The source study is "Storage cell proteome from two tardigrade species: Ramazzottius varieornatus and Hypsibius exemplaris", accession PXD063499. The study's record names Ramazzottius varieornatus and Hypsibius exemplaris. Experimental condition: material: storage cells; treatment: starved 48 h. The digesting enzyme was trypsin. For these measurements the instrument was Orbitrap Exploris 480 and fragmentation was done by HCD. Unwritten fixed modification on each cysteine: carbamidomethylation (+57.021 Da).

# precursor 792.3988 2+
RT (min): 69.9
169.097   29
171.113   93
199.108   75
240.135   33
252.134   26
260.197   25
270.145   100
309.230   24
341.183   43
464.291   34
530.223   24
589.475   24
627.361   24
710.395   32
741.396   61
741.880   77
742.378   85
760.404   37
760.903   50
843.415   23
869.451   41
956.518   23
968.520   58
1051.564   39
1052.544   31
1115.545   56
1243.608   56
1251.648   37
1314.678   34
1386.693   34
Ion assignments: y(2) 260.197, y(4) 464.291, y(5) 627.361, y(6) 741.396, y(7) 869.451, y(8) 968.520, y(9) 1115.545, y(10) 1243.608, y(13)^2 741.880, b(2) 199.108, b(3) 270.145, b(4) 341.183, b(8) 843.415, y(9)-CH4SO 1051.564, b(3)-H2O 252.134, a(2) 171.113, p-CH4SO^2 760.404, internal PA 169.097, internal PAA 240.135, y(13)^2 M+1 742.378, p-CH4SO^2 M+1 760.903
Call: TPAAQM(ox)VQNYGFIK (very strong)
PTMs: oxidation on M6; Molecular formula: C71H110N18O21S; Theoretical neutral mass: 1582.7814 Da; Precursor error: +1.1 ppm; Backbone bonds with an ion: 11 of 13; From protein: Cytochrome b-c1 complex subunit 7 (BV898_00780, A0A1W0XC47); Organism: Hypsibius exemplaris; Stretches of unproven order: G11-F12, I13-K14